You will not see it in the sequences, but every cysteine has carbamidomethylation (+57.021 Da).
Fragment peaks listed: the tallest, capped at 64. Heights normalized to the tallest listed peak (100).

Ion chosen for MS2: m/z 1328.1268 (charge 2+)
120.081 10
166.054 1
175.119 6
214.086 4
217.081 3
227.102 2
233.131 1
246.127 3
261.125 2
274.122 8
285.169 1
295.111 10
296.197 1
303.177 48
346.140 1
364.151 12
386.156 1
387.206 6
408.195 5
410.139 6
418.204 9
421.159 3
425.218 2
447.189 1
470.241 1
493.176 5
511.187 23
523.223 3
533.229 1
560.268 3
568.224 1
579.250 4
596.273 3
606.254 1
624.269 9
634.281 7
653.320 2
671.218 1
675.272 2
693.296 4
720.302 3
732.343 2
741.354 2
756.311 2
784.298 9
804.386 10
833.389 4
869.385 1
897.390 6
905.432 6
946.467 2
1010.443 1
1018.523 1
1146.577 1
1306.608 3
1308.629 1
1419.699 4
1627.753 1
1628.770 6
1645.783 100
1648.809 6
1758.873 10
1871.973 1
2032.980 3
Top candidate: TDFM[Oxidation]ICLIPELCQLTGLTDDQR
Certainty: near certain, 99%
Modifications: oxidation on M4; Monoisotopic mass: 2654.2390 Da; Explained intensity: 90%; Bond coverage: 18 of 21; Neutral mass: 2654.239 Da
Fragment annotation:
  175.12 y1
  303.18 y2
  418.20 y3
  533.23 y4
  634.28 y5
  804.39 y7
  905.43 y8
  1018.52 y9
  1146.58 y10
  1306.61 y11
  1419.70 y12
  1645.78 y14
  1758.87 y15
  1871.97 y16
  217.08 b2
  364.15 b3
  511.19 b4
  624.27 b5
  784.30 b6
  897.39 b7
  285.17 y2-H2O
  1628.77 y14-NH3
  346.14 b3-H2O
  447.19 b4-CH4SO
  493.18 b4-H2O
  560.27 b5-CH4SO
  606.25 b5-H2O
  720.30 b6-CH4SO
  833.39 b7-CH4SO
  946.47 b8-CH4SO
  596.27 a5
  756.31 a6
  869.39 a7
  227.10 int PE
  233.13 int M[Oxidation]I-CO
  246.13 int IC-CO
  261.13 int M[Oxidation]I
  274.12 int IC
  295.11 int FM[Oxidation]
  387.21 int ICL
  408.20 int FM[Oxidation]I
  410.14 int DFM[Oxidation]
  421.16 int M[Oxidation]IC
  523.22 int DFM[Oxidation]I
  568.22 int FM[Oxidation]IC
  120.08 immonium F

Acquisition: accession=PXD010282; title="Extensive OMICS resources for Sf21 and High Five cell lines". Species in the dataset: Spodoptera frugiperda and Trichoplusia ni. Experimental condition: strain: Sf21; material: cells; extract: tryptic peptides, high pH reversed-phase prefractionated; method: MaxQuant Andromeda peak list, HCD FTMS. Protease used: trypsin. Processing: isotope clusters collapsed and converted to charge 1; other peaks left as measured.